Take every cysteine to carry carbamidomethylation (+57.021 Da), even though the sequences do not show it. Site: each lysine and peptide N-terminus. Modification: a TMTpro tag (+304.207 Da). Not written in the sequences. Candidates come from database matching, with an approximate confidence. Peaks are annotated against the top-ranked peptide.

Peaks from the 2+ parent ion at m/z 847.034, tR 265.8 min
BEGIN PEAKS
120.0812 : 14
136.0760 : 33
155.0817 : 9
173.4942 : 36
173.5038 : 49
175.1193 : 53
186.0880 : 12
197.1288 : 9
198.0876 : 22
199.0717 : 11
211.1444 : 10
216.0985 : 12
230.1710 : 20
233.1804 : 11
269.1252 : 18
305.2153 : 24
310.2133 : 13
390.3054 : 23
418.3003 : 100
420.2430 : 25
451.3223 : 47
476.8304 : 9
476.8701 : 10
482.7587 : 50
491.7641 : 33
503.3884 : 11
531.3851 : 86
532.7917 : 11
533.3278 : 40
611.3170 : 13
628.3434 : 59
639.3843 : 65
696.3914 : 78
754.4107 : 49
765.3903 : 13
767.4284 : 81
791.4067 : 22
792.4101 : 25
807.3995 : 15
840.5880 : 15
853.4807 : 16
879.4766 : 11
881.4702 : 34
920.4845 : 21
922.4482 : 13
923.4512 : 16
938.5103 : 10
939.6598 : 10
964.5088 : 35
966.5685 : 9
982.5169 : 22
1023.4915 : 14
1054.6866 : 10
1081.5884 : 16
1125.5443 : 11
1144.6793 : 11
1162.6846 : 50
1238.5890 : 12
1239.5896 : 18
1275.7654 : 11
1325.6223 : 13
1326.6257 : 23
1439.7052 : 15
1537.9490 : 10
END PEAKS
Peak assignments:
451.3223 y1 +K
639.3843 y3 +GM
754.4107 y4 +N(+0.98)
853.4807 y5 +V
966.5685 y6 +L
1162.6846 y8 +PV
1275.7654 y9 +I
418.3003 b1 +L
531.3851 b2 +I
840.5880 b5 +PVL
939.6598 b6 +V
1054.6866 b7 +N(+0.98)
390.3054 a1
503.3884 a2
310.2133 internal IPV
305.2153 tag ion
Possible identities: {"LIPVLVN(+0.98)GMK": "99%"}
Chemical formula: C66[13C]14H139N13[15N]4O19S
Backbone bonds with an ion: 7 of 9
Protein match: Transportin-1 (Tnpo1, Q8BFY9)
Precursor neutral mass: 1692.053 Da

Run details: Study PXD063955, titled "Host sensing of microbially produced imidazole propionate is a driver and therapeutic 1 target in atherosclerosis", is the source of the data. Species sampled: Mus musculus. Enzymatic digestion was performed using trypsin. Peptides were fragmented with HCD and the spectra were recorded on Orbitrap Fusion.